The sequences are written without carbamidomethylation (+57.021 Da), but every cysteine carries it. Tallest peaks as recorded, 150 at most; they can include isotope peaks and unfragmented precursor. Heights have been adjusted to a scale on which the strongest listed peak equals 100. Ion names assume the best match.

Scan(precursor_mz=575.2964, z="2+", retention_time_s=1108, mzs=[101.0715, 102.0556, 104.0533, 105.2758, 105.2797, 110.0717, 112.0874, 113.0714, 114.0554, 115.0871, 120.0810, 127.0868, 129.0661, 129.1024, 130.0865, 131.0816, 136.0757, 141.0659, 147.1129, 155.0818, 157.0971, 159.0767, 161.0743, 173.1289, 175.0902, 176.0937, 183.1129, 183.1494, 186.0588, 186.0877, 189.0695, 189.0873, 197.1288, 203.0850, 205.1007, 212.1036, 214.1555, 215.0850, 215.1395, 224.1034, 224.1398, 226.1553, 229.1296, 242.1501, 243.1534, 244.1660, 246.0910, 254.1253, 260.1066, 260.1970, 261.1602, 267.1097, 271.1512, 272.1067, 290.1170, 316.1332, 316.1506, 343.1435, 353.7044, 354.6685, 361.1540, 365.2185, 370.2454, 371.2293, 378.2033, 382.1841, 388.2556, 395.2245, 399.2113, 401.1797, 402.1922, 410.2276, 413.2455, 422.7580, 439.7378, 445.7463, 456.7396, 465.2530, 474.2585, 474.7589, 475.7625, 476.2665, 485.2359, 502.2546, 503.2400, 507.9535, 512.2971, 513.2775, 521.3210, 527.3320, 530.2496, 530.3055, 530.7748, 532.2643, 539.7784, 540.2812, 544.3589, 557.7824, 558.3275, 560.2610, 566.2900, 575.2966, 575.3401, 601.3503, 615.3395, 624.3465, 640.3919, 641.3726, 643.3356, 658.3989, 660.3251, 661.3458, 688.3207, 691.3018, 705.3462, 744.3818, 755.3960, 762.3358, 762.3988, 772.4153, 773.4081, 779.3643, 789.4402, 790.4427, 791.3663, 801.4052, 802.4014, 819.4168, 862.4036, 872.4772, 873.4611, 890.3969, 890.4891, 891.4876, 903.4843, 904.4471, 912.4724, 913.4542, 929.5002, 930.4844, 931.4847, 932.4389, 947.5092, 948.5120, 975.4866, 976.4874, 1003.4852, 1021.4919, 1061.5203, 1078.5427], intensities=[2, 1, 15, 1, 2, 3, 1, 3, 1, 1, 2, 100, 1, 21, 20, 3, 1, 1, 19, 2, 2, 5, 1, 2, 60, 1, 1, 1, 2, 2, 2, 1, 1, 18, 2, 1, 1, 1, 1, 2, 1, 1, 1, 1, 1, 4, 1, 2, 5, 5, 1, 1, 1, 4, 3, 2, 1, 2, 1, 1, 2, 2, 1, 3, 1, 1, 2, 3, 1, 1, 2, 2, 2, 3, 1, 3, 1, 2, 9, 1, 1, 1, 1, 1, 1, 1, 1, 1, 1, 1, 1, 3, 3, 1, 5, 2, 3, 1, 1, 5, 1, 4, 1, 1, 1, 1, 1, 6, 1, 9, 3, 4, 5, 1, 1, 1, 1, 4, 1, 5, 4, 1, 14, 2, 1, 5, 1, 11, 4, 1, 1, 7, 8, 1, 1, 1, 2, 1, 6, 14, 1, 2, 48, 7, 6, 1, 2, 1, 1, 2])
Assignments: 147.1129 y1, 260.1970 y2, 388.2556 y3, 544.3589 y4, 658.3989 y5, 789.4402 y6, 395.2245 y6++, 890.4891 y7, 445.7463 y7++, 947.5092 y8, 474.2585 y8++, 1078.5427 y9, 539.7784 y9++, 203.0850 b2, 260.1066 b3, 361.1540 b4, 762.3358 b7, 890.3969 b8, 1003.4852 b9, 129.1024 y1-H2O, 130.0865 y1-NH3, 370.2454 y3-H2O, 371.2293 y3-NH3, 527.3320 y4-NH3, 641.3726 y5-NH3, 772.4153 y6-NH3, 872.4772 y7-H2O, 873.4611 y7-NH3, 929.5002 y8-H2O, 930.4844 y8-NH3, 465.2530 y8-H2O++, 1061.5203 y9-NH3, 530.7748 y9-H2O++, 343.1435 b4-H2O, 175.0902 a2, 862.4036 a8, 975.4866 a9, 566.2900 precursor-H2O++, 575.2966 precursor++, 131.0816 internal GT-CO, 141.0659 internal GT-H2O, 159.0767 internal GT, 161.0743 internal MG-CO, 189.0695 internal MG, 214.1555 internal QL-CO, 242.1501 internal QL, 246.0910 internal MN, 271.1512 internal NR, 272.1067 internal MGT-H2O, 290.1170 internal MGT, 399.2113 internal NRQ, 402.1922 internal MNR, 503.2400 internal TMNR, 512.2971 internal NRQL, 530.2496 internal MNRQ, 101.0715 imm Q, 104.0533 imm M, 112.0874 imm R-NH3, 176.0937 a2 13C, 474.7589 y8++ 13C, 540.2812 y9++ 13C, 790.4427 y6 13C, 891.4876 y7 13C, 931.4847 y8-NH3 13C, 948.5120 y8 13C, 976.4874 a9 13C
First choice: AMGTMNRQLK
Posterior probability: 99%
Modifications: none; Theoretical neutral mass: 1148.5794 Da; Precursor mass error: -1.0 ppm; Share of listed intensity explained: 63%; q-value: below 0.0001; Protein match: Charged multivesicular body protein 2a (Chmp2a, Q9DB34); Protein positions: 109-118; Organism: Mus musculus

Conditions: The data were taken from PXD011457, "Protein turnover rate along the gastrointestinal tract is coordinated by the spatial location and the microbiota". Organism of origin: Mus musculus. Sample details: fraction: SAX fraction pH 11. Peptides were generated by digestion with trypsin. Precursor fragmentation: HCD.